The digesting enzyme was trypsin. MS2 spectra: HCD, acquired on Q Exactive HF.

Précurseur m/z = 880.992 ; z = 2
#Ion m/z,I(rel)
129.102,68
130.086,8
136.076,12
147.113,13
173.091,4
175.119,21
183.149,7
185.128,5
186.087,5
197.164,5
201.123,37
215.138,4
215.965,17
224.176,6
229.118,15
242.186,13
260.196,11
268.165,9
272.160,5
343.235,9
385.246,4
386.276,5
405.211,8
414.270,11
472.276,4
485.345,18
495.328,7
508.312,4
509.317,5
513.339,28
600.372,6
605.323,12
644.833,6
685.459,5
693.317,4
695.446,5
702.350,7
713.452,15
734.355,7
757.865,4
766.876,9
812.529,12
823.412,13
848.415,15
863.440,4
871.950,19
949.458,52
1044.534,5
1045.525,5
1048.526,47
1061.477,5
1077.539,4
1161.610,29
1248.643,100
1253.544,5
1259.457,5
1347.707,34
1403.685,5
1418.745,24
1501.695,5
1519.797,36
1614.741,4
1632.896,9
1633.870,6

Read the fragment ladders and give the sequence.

The neutral mass of the precursor (m/z 880.992, 2+) is 1759.969 Da.

With water plus a proton (19.018) as the starting point, the y ladder from the C-terminus reads:
y1 175.119: +156.101 = R
y3 405.211: +230.092 = a mass that would fit E + T, or M + V
y5 605.323: +200.112 = a mass that would fit L/I + S, or T + V
y7 848.415: +243.092 = a mass that would fit D + Q, or E + N, or G + W
y8 949.458: +101.043 = T
y9 1048.526: +99.068 = V
y10 1161.610: +113.084 = L/I
y11 1248.643: +87.033 = S
y12 1347.707: +99.064 = V
y13 1418.745: +71.038 = A
y14 1519.797: +101.052 = T
y15 1632.896: +113.099 = L/I
MH+ exceeds the last y ion by 128.08, corresponding to K

From the N-terminus, the b series, with one proton (1.007) as its origin:
b2 242.186: +241.179 = a mass that would fit K + L/I
b3 343.235: +101.049 = T
b4 414.270: +71.035 = A
b5 513.339: +99.069 = V
b6 600.372: +87.033 = S
b7 713.452: +113.080 = L/I
b8 812.529: +99.077 = V

What the steps support is KLTAVSLVT{243.092}{200.112}{230.092}R; they leave the rest open. I and L are not distinguished.

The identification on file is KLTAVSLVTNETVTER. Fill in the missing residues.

243.092 Da is NE, whose residues add up to 243.086.
200.112 Da is TV, whose residues add up to 200.116.
230.092 Da is TE, whose residues add up to 230.090.
Whole peptide: calculated 1759.968 Da, measured 1759.969.

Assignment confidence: very high
Peak annotations: 175.12 -> y1, 405.21 -> y3, 605.32 -> y5, 848.42 -> y7, 949.46 -> y8, 1048.53 -> y9, 1161.61 -> y10, 1248.64 -> y11, 1347.71 -> y12, 1418.75 -> y13, 1519.80 -> y14, 1632.90 -> y15, 242.19 -> b2, 343.24 -> b3, 414.27 -> b4, 513.34 -> b5, 600.37 -> b6, 713.45 -> b7, 812.53 -> b8, 224.18 -> b2-H2O, 495.33 -> b5-H2O, 695.45 -> b7-H2O, 386.28 -> a4, 485.35 -> a5, 685.46 -> a7, 173.09 -> TA internal, 201.12 -> SL internal, 215.14 -> LT internal, 272.16 -> TAV internal, 385.25 -> LTAV internal